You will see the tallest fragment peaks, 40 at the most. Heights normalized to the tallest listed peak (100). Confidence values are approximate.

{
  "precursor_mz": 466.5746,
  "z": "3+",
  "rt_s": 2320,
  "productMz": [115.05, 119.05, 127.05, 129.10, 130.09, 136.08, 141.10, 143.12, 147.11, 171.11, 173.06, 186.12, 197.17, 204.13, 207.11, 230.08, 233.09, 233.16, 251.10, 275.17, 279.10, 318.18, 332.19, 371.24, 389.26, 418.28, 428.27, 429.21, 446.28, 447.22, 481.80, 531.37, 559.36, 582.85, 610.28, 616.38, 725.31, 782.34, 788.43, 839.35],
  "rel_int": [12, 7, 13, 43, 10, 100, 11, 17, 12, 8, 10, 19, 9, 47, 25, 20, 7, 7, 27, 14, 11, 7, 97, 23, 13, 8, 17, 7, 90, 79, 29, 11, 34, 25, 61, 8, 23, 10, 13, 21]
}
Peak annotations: 115.05 is int(GG), 129.10 is y1-H2O, 130.09 is y1-NH3, 136.08 is Y immonium, 143.12 is int(IG-CO), 147.11 is y1, 171.11 is int(IG), 173.06 is int(GD), 186.12 is b3-H2O 2+, 204.13 is y2, 230.08 is int(GGD), 251.10 is int(DY-CO), 275.17 is y3, 279.10 is int(DY), 318.18 is int(FIG), 332.19 is y4, 371.24 is b3-H2O, 389.26 is b3, 418.28 is a4, 428.27 is b4-H2O, 429.21 is y5-H2O, 446.28 is b4, 447.22 is y5, 531.37 is a5, 559.36 is b5, 610.28 is y6, 616.38 is b6, 725.31 is y7, 782.34 is y8, 788.43 is b8, 839.35 is y9
Candidate sequences:
1. KFIGIGGDYDGAGK - 99%
PTMs: none
Elemental formula: C63H96N16O20
Mass error: +2.4 ppm
Matched intensity: 87%
Protein: Dipeptidase 2 (DPEP2, Q9H4A9)
Species: Homo sapiens
Observed mass: 1396.702 Da
Residues the ladder does not order: K1-I3

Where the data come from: The sample was taken from Homo sapiens. Fragmentation mode: HCD.